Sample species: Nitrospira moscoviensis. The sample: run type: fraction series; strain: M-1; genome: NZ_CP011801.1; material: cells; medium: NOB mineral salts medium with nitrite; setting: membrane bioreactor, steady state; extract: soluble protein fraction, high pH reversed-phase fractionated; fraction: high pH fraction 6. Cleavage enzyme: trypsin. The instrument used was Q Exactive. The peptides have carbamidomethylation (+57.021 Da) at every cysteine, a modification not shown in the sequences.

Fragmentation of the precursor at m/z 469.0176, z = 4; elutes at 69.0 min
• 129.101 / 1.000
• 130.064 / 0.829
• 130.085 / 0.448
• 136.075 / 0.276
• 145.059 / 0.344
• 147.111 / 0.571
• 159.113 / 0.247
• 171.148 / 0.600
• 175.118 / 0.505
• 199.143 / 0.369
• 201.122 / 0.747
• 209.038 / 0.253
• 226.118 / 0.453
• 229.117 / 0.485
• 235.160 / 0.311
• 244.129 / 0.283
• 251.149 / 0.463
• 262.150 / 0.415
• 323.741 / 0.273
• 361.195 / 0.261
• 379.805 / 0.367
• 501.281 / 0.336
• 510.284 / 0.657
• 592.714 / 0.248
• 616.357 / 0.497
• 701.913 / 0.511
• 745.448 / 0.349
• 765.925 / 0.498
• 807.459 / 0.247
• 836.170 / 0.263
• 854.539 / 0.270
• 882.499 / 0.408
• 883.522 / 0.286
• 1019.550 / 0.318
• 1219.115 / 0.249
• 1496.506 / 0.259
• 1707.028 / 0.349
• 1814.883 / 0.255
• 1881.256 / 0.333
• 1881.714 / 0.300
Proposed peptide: GSVVEGIVLHHLKDLEK
Confidence: 99%
PTMs: none; Mass error: -3.0 ppm; Matched intensity: 38%; Source protein: RNA polymerase, sigma-54 (Sigma N) factor (rpoN, A0A0K2G9L8); Species: Nitrospira moscoviensis
Ions assigned:
* 129.101 = y1-H2O
* 130.085 = y1-NH3
* 145.059 = b2
* 147.111 = y1
* 226.118 = b3-H2O
* 244.129 = b3
* 501.281 = y8-H2O++
* 510.284 = y8++
* 616.357 = y10++
* 745.448 = y6
* 765.925 = y13++
* 882.499 = y7
* 1019.550 = y8